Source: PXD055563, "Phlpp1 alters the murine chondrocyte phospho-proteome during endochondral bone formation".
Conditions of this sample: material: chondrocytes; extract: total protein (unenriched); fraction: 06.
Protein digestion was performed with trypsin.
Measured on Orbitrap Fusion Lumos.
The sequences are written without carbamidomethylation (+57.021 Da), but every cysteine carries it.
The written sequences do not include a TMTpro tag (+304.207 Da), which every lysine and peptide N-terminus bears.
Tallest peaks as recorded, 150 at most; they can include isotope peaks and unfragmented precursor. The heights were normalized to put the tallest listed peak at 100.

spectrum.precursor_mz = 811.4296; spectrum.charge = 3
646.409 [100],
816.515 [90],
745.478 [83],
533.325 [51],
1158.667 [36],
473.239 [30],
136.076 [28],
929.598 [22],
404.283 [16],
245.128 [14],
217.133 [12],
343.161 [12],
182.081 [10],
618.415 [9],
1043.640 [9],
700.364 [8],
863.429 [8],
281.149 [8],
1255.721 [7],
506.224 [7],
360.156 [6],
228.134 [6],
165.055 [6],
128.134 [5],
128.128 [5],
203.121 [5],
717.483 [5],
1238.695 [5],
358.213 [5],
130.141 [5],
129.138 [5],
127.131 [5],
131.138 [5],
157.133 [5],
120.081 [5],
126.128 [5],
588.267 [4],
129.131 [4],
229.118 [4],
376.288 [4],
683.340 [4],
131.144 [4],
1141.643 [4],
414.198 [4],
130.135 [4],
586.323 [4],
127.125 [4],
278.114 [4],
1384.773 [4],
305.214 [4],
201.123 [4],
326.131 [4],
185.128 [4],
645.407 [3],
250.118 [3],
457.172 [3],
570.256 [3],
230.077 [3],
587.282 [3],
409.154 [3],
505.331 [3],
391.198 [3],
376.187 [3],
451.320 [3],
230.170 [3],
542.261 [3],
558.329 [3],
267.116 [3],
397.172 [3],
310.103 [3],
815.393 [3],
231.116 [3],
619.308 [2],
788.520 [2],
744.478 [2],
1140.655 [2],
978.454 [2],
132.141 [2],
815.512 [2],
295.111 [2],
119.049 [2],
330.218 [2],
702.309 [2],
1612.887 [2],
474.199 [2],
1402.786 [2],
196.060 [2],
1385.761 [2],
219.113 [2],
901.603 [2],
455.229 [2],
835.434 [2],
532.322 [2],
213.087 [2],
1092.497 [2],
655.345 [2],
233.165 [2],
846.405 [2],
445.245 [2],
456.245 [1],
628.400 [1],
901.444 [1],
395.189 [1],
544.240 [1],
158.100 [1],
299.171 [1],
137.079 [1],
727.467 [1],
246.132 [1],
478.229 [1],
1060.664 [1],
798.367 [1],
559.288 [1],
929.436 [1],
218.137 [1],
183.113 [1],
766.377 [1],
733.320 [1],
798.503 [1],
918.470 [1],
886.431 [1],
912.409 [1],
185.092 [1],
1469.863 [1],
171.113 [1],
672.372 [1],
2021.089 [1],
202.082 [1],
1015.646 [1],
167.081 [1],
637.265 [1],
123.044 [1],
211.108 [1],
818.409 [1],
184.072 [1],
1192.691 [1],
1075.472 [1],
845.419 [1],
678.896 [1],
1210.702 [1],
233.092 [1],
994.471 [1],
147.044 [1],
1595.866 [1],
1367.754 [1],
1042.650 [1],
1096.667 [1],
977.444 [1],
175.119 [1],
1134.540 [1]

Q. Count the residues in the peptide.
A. A total of 18 residues.

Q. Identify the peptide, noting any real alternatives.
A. VEIVAINDPFIDLNYMVY
ID confidence: very high

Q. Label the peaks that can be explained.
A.
182.081 y1
281.149 y2
404.283 b1
533.325 b2
646.409 b3
745.478 b4
816.515 b5
929.598 b6
1043.640 b7
1158.667 b8
1255.721 b9
1402.786 b10
2021.089 b15
628.400 b3-H2O
727.467 b4-H2O
798.503 b5-H2O
1140.655 b8-H2O
1141.643 b8-NH3
1238.695 b9-NH3
1384.773 b10-H2O
1612.887 b12-H2O
376.288 a1
505.331 a2
618.415 a3
717.483 a4
788.520 a5
901.603 a6
1015.646 a7
157.133 internal AI-CO
171.113 internal VA
185.092 internal DP-CO
185.128 internal AI
201.123 internal ID-CO
202.082 internal ND-CO
203.121 internal MV-CO
213.087 internal DP
217.133 internal PF-CO
228.134 internal IN
229.118 internal ID
230.077 internal ND
231.116 internal MV
245.128 internal PF
250.118 internal NY-CO
267.116 internal YM-CO
278.114 internal NY
295.111 internal YM
299.171 internal AIN
343.161 internal IND
358.213 internal PFI
360.156 internal DPF
376.187 internal FID
391.198 internal LNY
409.154 internal NYM
414.198 internal AIND
456.245 internal IDLN
473.239 internal DPFI
474.199 internal NDPF
506.224 internal DLNY
586.323 internal PFIDL
700.364 internal PFIDLN
120.081 Imm-F
136.076 Imm-Y
305.214 tag ion
126.128 reporter ion
127.125 reporter ion
127.131 reporter ion
128.128 reporter ion
128.134 reporter ion
129.131 reporter ion
129.138 reporter ion
130.135 reporter ion
130.141 reporter ion
131.138 reporter ion
131.144 reporter ion
132.141 reporter ion
137.079 Imm-Y iso1
218.137 internal PF-CO iso1
246.132 internal PF iso1

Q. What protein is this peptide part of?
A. Glyceraldehyde-3-phosphate dehydrogenase (Gapdh, P16858), residues 26 to 43; it is shared, with other genes numbering 2.

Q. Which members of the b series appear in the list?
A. b1, b2, b3, b4, b5, b6, b7, b8, b9, b10 and b15.

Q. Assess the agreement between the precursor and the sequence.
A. m/z (calc) = 811.4296; error = 0.0 ppm.